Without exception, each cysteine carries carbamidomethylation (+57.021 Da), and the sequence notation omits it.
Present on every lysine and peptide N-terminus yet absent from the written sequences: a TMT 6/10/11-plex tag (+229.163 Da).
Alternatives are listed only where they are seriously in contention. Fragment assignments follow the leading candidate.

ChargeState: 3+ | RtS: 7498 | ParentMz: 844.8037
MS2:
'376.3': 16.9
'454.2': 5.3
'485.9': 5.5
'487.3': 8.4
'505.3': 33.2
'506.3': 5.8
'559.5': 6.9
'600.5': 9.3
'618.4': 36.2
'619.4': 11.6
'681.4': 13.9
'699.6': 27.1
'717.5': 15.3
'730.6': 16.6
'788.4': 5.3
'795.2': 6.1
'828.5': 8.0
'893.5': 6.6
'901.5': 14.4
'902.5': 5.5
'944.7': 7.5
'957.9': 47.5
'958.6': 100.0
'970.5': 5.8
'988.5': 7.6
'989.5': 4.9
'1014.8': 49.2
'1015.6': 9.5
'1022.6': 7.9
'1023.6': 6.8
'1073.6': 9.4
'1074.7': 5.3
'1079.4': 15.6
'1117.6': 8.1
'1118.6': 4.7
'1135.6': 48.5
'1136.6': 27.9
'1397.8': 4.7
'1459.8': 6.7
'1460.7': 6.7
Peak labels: 376.3 [y1], 505.3 [y2], 618.4 [y3], 717.5 [y4], 944.7 [y6], 1073.6 [y7], 1397.8 [y11], 699.6 [y11^2], 788.4 [b5], 901.5 [b6], 988.5 [b7], 1135.6 [b8], 1459.8 [b12], 730.6 [b12^2], 795.2 [b13^2], 957.9 [b16^2], 1014.8 [b17^2], 1079.4 [b18^2], 487.3 [y2-H2O], 600.5 [y3-H2O], 828.5 [y5-NH3], 970.5 [b7-H2O], 1117.6 [b8-H2O], 506.3 [y2 13C], 619.4 [y3 13C], 902.5 [b6 13C], 989.5 [b7 13C], 1074.7 [y7 13C], 1136.6 [b8 13C], 1460.7 [b12 13C]
Best hit: VQDSEISFPAGVEVQVLEK (very high, 99%)
PTMs: only the fixed ones
Molecular formula: C108[13C]8H188N24[15N]2O36
Share of listed intensity explained: 74%
Backbone bonds with an ion: 10 of 18
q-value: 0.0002
Protein: SH3 and PX domain-containing protein 2A (SH3PXD2A, Q5TCZ1)
Location: 854-872
Residues the ladder does not order: V1-E5, P9-V12, V14-Q15

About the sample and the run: The material is from Homo sapiens. Recorded for this sample: fraction: 2. enzyme=trypsin. The instrument was Orbitrap Fusion Lumos, and the fragmentation method was CID. Fragment m/z values are accurate only to about 0.5.